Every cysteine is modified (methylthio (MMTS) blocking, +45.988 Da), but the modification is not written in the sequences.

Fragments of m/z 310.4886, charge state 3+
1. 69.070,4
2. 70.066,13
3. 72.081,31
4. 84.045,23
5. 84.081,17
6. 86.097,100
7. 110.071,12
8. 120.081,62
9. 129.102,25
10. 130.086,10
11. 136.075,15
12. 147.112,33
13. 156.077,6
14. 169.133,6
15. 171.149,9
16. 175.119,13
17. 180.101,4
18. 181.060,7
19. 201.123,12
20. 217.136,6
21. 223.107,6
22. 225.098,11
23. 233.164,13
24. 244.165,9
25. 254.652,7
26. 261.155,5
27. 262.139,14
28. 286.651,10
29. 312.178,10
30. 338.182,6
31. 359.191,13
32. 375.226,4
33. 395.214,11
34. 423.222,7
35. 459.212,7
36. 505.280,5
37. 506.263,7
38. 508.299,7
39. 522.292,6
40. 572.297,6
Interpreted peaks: y(1) +R at 175.119 | y(2) +H at 312.178 | y(3) +M[+15.9949] at 459.212 | y(4) +L at 572.297 | y(4)^2 at 286.651 | y(3)-CH4SO at 395.214 | y(4)-CH4SO at 508.299 | y(4)-CH4SO^2 at 254.652 | immonium E-H2O at 84.045 | immonium L/I at 86.097 | immonium H at 110.071
Call: EDILM[+15.9949]HR
Estimated confidence: very strong
Mods: oxidation on M5; Mass error: +0.3 ppm; Share of listed intensity explained: 36%; Protein: Cys-Gly metallodipeptidase DUG1 (DUG1, P43616); Organism: Saccharomyces cerevisiae; Measured neutral mass: 928.444 Da; Order taken from the database: E1-I3

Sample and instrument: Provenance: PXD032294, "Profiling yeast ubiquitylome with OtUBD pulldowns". Material from Saccharomyces cerevisiae was analysed. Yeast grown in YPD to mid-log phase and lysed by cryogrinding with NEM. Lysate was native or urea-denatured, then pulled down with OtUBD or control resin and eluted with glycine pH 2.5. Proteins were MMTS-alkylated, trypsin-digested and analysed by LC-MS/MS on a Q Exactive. Experimental condition: material: whole cell lysate, affinity pulldown eluate; medium: YPD; time: mid-exponential phase. Protease for the digest: trypsin. Mass spectrometer: Q Exactive.